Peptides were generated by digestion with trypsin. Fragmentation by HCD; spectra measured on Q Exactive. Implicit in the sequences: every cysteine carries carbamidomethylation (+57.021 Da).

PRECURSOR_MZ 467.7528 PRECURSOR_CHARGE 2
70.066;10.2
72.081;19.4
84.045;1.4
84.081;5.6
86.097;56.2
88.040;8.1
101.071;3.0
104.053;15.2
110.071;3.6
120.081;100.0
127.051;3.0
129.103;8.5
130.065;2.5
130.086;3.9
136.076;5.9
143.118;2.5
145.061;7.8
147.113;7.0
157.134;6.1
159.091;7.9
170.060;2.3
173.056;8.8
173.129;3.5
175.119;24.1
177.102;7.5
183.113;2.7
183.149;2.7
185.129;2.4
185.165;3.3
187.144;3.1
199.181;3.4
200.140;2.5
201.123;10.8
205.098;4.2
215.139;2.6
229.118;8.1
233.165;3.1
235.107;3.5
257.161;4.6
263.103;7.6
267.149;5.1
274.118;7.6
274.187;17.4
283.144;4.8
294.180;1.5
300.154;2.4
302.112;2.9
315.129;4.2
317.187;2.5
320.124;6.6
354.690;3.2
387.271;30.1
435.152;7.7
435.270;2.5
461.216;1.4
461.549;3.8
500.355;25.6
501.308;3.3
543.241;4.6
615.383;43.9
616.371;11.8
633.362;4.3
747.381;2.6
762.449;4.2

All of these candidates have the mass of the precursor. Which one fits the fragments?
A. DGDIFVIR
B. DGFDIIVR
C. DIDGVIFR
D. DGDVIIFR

Option: B; peptide: DGFDIIVR.

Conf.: very strong
Fragment ions: 175.119: y1; 274.187: y2; 387.271: y3; 500.355: y4; 615.383: y5; 762.449: y6; 173.056: b2; 320.124: b3; 435.152: b4; 257.161: y2-NH3; 302.112: b3-H2O; 88.040: a1; 145.061: a2; 177.102: GF-CO internal; 201.123: DI-CO internal; 205.098: GF internal; 229.118: DI internal; 235.107: FD-CO internal; 263.103: FD internal; 72.081: Imm-V; 86.097: Imm-L/I; 120.081: Imm-F